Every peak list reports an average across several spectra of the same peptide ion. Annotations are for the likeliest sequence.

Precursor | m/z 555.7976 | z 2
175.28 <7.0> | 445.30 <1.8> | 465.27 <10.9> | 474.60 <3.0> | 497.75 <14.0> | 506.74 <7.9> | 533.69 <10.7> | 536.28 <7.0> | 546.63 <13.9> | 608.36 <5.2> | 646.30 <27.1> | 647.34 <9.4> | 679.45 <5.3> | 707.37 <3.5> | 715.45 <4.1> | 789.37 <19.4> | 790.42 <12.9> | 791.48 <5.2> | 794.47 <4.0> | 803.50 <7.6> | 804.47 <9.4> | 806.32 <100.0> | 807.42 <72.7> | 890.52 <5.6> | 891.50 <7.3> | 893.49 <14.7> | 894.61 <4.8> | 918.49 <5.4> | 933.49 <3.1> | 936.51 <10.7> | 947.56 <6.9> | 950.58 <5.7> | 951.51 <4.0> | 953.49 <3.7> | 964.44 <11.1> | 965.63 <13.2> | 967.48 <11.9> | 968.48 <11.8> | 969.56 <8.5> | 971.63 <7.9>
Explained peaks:
175.28,y1
646.30,y6
465.27,b1
536.28,b2
936.51,b6
789.37,b5-H2O
918.49,b6-H2O
546.63,precursor-H2O++
647.34,y6 M+1
Candidate sequences:
#1 [iTRAQ8plex]-C[Carbamidomethyl]AAVTER - good, 95%
Formula: C38[13C]7H79N14[15N]O15S
Intensity explained: 22%
Residues whose order the peaks leave open: A3-E6

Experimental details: Source organism: Arabidopsis thaliana. The method of fragmentation was CID. Low-resolution MS/MS; allow 0.5 m/z on fragment masses.